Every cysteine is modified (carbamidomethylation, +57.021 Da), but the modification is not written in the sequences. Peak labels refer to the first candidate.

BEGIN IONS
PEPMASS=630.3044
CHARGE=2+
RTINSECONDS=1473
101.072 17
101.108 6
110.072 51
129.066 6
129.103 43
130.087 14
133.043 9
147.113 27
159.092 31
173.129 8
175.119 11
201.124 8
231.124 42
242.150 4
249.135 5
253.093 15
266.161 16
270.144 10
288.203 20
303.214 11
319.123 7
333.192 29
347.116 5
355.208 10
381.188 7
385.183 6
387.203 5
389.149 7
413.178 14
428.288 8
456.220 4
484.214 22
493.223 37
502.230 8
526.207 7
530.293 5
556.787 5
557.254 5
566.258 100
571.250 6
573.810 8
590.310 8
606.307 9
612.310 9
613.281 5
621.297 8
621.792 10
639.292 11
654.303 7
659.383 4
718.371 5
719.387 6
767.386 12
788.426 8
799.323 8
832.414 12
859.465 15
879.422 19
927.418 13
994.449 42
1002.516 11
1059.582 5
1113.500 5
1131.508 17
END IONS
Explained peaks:
  101.108 a1
  110.072 immonium H
  129.103 y1-H2O
  130.087 y1-NH3
  133.043 immonium C(cam)
  147.113 y1
  159.092 immonium W
  249.135 b2-NH3
  253.093 internal HD
  266.161 b2
  319.123 internal CW-CO
  333.192 y2
  347.116 internal CW
  381.188 b3
  387.203 internal CLI
  389.149 internal DCL
  493.223 y3
  502.230 internal DCLI
  526.207 internal HDCL
  557.254 b8²⁺
  566.258 y8²⁺
  606.307 y4
  621.297 p-H2O²⁺
  621.792 p-NH3²⁺
  654.303 b5
  719.387 y5
  767.386 b6
  879.422 y6
  927.418 b7
  994.449 y7
  1113.500 b8
  1131.508 y8
Proposed peptide: KHDCLICWK - 99%
Modifications: only the fixed ones
Theoretical neutral mass: 1258.5951 Da
Precursor error: -0.7 ppm
Matched intensity: 64%
Bonds covered: 8 of 8
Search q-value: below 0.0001
Protein match: Tyrosine--tRNA ligase 1 (tyrS1, Q7N3W6)
Position in protein: 416-424
Taxon: Photorhabdus laumondii
Stretches of unproven order: none

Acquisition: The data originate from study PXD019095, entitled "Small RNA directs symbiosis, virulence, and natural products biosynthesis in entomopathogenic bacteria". Sample origin: Photorhabdus laumondii. Enzyme used for proteolysis: trypsin. The data come from Q Exactive.